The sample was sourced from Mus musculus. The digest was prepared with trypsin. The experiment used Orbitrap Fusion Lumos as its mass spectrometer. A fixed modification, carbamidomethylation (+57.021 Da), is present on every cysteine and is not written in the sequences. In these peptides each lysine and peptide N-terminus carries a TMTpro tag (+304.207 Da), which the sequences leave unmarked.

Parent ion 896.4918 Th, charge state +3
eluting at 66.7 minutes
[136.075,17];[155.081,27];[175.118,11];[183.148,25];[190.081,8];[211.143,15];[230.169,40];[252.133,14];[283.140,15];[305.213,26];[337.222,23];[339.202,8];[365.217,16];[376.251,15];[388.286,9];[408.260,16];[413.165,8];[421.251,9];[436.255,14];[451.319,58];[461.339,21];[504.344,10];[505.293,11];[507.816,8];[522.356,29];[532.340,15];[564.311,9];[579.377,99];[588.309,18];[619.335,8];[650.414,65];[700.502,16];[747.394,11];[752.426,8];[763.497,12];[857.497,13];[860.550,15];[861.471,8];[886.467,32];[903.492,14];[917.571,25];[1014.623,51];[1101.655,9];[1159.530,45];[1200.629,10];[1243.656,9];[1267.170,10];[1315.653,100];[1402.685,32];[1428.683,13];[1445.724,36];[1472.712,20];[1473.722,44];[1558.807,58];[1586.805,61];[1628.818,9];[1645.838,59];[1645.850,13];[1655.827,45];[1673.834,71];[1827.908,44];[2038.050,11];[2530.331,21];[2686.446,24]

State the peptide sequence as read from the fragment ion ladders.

The precursor is at m/z 896.4918, its charge is 3+, and its neutral mass is 2686.454 Da.

y fragments, read from the C-terminus, starting with one water and one proton (19.018):
y1 451.319: +432.301 = K(+304.21)
y2 522.356: +71.037 = A
y3 579.377: +57.021 = G
y4 650.414: +71.037 = A
y5 763.497: +113.083 = L/I
y6 860.550: +97.053 = P
y7 917.571: +57.021 = G
y8 1014.623: +97.052 = P
y9 1101.655: +87.032 = S
Mass difference, last y ion to MH+: 1585.81 = a gap, left open

The b ladder begins at 1.007 (a proton) and is read from the N-terminus:
b1 376.251: +375.244 = A with the terminal +304.21
b2 505.293: +129.042 = E
b3 619.335: +114.042 = N
b4 747.394: +128.059 = Q
b5 903.492: +156.098 = R
b? 1200.629: +297.137 = a gap, left open
b? 1315.653: +115.024 = D
b? 1402.685: +87.032 = S
b? 1473.722: +71.037 = A
b? 1586.805: +113.083 = L/I
b? 1673.834: +87.029 = S
b? 1827.908: +154.074 = a gap consistent with G + P
b? 2038.050: +210.142 = a gap consistent with L/I + P

The steps fix AENQR<gap 297.137>DSALSPGPLAGAK, where a mass stands for residues that they leave open. Any L could be I.

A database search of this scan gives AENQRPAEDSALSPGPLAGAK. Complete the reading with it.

Gap 297.137 -> PAE (297.132)
Calculated mass 2686.454 Da; observed 2686.454 Da.

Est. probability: 0.99
Fragment assignments: 1315.653 b9, 579.377 y3, 1673.834 b13, 650.414 y4, 1586.805 b12, 1645.838 a13, 1558.807 a12, 451.319 y1, 1014.623 y8, 1655.827 b13-H2O, 1827.908 b15, 1473.722 b11, 1445.724 a11, 1402.685 b10, 886.467 b5-NH3, 522.356 y2, 155.081 int(PG), 305.213 cleaved tag, 183.148 int(PL-CO), 917.571 y7, 365.217 int(PGPL), 376.251 b1, 211.143 int(PL), 860.550 y6, 903.492 b5, 436.255 int(PGPLA), 252.133 int(PGP), 763.497 y5, 505.293 b2, 747.394 b4, 2038.050 b17, 504.344 y2-H2O, 1200.629 b8, 1101.655 y9, 507.816 y8(2+), 413.165 int(PAED), 619.335 b3, 339.202 int(GPLA)